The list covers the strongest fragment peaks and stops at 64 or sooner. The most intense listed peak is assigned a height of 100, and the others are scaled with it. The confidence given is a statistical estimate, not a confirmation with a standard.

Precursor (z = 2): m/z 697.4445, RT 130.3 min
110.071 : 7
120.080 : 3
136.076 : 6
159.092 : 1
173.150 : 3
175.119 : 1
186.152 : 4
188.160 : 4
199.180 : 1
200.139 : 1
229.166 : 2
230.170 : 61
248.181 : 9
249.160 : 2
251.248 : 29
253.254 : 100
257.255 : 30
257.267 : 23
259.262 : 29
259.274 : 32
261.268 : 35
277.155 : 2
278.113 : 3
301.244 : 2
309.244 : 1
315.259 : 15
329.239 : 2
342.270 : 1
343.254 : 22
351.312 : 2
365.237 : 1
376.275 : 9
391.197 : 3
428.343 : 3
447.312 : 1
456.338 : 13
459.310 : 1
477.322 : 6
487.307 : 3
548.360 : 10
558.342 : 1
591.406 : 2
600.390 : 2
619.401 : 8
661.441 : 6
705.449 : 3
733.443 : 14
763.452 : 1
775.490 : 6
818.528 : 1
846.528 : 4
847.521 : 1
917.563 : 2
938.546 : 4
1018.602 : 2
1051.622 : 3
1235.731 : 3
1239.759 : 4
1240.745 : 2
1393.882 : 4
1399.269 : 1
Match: [+229.1629]-LLYNIATK[+229.1629] (99%)
Chemical formula: C60[13C]8H114N12[15N]2O16
Share of listed intensity explained: 37%
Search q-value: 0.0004
Matched peaks:
110.071 : 7 (none)
120.080 : 3 (none)
136.076 : 6 (imm(Y))
159.092 : 1 (none)
173.150 : 3 (none)
175.119 : 1 (none)
186.152 : 4 (none)
188.160 : 4 (none)
199.180 : 1 (none)
200.139 : 1 (none)
229.166 : 2 (none)
230.170 : 61 (intact tag)
248.181 : 9 (none)
249.160 : 2 (none)
251.248 : 29 (none)
253.254 : 100 (none)
257.255 : 30 (none)
257.267 : 23 (none)
259.262 : 29 (none)
259.274 : 32 (none)
261.268 : 35 (none)
277.155 : 2 (none)
278.113 : 3 (none)
301.244 : 2 (none)
309.244 : 1 (none)
315.259 : 15 (a1)
329.239 : 2 (none)
342.270 : 1 (none)
343.254 : 22 (b1)
351.312 : 2 (none)
365.237 : 1 (none)
376.275 : 9 (y1)
391.197 : 3 (internal LYN)
428.343 : 3 (a2)
447.312 : 1 (none)
456.338 : 13 (b2)
459.310 : 1 (y2-H2O)
477.322 : 6 (y2)
487.307 : 3 (none)
548.360 : 10 (y3)
558.342 : 1 (none)
591.406 : 2 (a3)
600.390 : 2 (none)
619.401 : 8 (b3)
661.441 : 6 (y4)
705.449 : 3 (a4)
733.443 : 14 (b4)
763.452 : 1 (none)
775.490 : 6 (y5)
818.528 : 1 (a5)
846.528 : 4 (b5)
847.521 : 1 (none)
917.563 : 2 (b6)
938.546 : 4 (y6)
1018.602 : 2 (b7)
1051.622 : 3 (none)
1235.731 : 3 (none)
1239.759 : 4 (none)
1240.745 : 2 (none)
1393.882 : 4 (precursor)
1399.269 : 1 (none)

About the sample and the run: Sample from Mytilus galloprovincialis. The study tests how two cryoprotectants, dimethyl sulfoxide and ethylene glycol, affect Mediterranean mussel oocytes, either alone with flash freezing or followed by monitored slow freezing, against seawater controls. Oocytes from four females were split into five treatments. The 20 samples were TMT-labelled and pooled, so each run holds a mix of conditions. The sample: material: oocytes; multiplexed conditions: seawater control, DMSO 1.5 M, ethylene glycol 1.5 M, each cryoprotectant with flash freezing or monitored slow freezing; fraction: 8. The protein sample was treated with trypsin for digestion. Which instrument? LTQ Orbitrap Elite.